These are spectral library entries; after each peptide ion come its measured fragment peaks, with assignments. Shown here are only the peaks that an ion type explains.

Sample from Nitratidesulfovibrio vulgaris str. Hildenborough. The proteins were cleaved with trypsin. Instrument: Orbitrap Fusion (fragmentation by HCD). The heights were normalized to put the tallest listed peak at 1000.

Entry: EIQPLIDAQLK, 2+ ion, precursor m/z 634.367
101.071/263 immonium Q
211.145/63 internal PL
215.140/275 a2
225.124/148 b2-H2O
243.135/68 b2
353.183/182 b3-H2O
371.195/33 b3
439.257/37 internal PLID
449.276/67 y8++
459.296/120 y4
504.300/235 y9-H2O++
510.293/35 internal PLIDA
574.322/235 y5
638.354/97 internal PLIDAQ
687.408/182 y6
800.490/125 y7
897.544/1000 y8
1008.577/99 y9-NH3
Estimated probability: 0.99

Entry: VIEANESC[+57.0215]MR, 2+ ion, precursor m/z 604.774
175.120/73 y1
185.166/560 a2
213.161/254 b2
553.228/123 y4
796.313/119 y6
867.348/434 y7
978.382/84 y8-H2O
979.367/59 y8-NH3
996.391/1000 y8
Estimated probability: 0.99